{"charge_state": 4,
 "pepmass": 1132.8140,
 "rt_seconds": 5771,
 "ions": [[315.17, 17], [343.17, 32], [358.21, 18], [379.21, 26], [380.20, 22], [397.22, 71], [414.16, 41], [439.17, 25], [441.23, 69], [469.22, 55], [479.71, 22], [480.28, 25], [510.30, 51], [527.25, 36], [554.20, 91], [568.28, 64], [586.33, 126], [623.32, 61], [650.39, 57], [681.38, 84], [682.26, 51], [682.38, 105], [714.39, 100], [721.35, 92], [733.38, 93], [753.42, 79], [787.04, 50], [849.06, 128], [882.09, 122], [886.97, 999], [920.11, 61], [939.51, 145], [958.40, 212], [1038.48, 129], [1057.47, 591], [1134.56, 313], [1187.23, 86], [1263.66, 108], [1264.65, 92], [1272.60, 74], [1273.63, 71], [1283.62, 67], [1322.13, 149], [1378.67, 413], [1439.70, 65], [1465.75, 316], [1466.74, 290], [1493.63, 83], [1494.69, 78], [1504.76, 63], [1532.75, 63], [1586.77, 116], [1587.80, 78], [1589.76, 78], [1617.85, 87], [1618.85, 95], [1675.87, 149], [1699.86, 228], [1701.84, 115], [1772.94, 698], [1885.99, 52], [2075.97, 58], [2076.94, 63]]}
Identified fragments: 343.17: int GWV; 379.21: y3-H2O; 380.20: y3-NH3; 397.22: y3; 414.16: b6-H2O²⁺; 439.17: b3; 469.22: int PQGW; 479.71: b7²⁺; 510.30: y4; 527.25: int PSNDI; 554.20: b4; 568.28: int PQGWV; 681.38: int PQGWVL; 682.26: b5; 682.38: y6; 733.38: y13²⁺; 753.42: y7; 886.97: y16²⁺; 939.51: y8; 958.40: b7; 1038.48: b18²⁺; 1057.47: b8; 1263.66: y11-H2O; 1264.65: y11-NH3; 1272.60: b22²⁺; 1322.13: b23²⁺; 1378.67: b24²⁺; 1465.75: y13; 1466.74: b26-H2O²⁺; 1493.63: b12; 1675.87: y15; 1772.94: y16; 1885.99: y17; 2075.97: b18
Proposed peptides: {"HDWDQYLVPSDHPKGNSVPQGWVLPPLPSNDIWATAIQLH": 0.90}
Modifications: none | Monoisotopic mass: 4527.2400 Da | Matched intensity: 68% | Backbone bonds with an ion: 17 of 39 | Species: Mus musculus | Precursor neutral mass: 4527.227 Da

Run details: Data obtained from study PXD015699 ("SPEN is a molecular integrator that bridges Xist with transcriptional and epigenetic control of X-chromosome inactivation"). Biological source: Mus musculus. Experimental condition: material: nuclear extract; extract: GFP-trap immunoprecipitate. Digestion was done with trypsin. The instrument was Q Exactive HF-X, and the fragmentation method was HCD.